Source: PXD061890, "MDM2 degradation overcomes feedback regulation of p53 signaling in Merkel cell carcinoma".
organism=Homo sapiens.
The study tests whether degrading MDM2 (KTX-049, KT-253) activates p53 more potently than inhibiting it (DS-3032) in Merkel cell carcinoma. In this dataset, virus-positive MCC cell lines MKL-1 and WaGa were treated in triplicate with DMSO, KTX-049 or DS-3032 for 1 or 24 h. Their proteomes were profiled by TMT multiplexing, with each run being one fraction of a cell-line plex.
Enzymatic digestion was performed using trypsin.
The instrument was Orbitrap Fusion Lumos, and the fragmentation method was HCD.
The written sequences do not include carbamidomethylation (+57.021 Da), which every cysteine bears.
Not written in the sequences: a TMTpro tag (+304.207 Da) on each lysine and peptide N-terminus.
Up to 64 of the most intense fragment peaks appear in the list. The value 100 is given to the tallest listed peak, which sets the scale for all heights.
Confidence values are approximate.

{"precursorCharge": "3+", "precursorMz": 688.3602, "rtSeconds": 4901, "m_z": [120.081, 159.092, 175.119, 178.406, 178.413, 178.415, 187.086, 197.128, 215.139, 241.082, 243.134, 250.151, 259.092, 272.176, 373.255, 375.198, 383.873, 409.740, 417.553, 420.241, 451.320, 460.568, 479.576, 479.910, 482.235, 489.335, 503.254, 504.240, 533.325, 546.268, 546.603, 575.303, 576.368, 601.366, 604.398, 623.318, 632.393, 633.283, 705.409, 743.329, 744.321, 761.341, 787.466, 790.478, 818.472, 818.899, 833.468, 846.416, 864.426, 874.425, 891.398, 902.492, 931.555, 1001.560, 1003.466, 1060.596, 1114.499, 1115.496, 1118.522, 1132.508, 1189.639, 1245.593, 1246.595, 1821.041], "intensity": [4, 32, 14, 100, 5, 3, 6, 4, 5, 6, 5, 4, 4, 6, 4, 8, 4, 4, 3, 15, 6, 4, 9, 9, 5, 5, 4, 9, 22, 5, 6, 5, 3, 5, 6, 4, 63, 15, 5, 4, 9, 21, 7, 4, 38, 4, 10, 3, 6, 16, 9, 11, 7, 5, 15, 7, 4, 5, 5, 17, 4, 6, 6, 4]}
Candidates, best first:
1. DLVWLEEIQEEAER [high, 99%]
Mods: only the fixed ones
Chemical formula: C85[13C]7H144N20[15N]2O31
Cleavages seen: 12 of 13
Protein: Inner centromere protein (INCENP, Q9NQS7)
Position in protein: 30-43
Taxon: Homo sapiens
Order not fixed by the main ion series: A12-E13
Marked peaks: {"632.39": "b3", "818.47": "b4", "159.09": "imm. W", "533.33": "b2", "761.34": "y6", "1132.51": "y9", "874.43": "y7", "633.28": "y5", "1003.47": "y8", "420.24": "b1", "175.12": "y1", "744.32": "y6-NH3", "504.24": "y4", "375.20": "y3", "1060.60": "b6", "931.56": "b5", "604.40": "a3", "1246.60": "y10 13C", "241.08": "int. EE-H2O", "1245.59": "y10", "243.13": "int. LE", "215.14": "int. LE-CO", "1115.50": "y9-H2O 13C", "743.33": "y6-H2O", "790.48": "a4", "1189.64": "b7", "259.09": "int. EE", "1114.50": "y9-H2O"}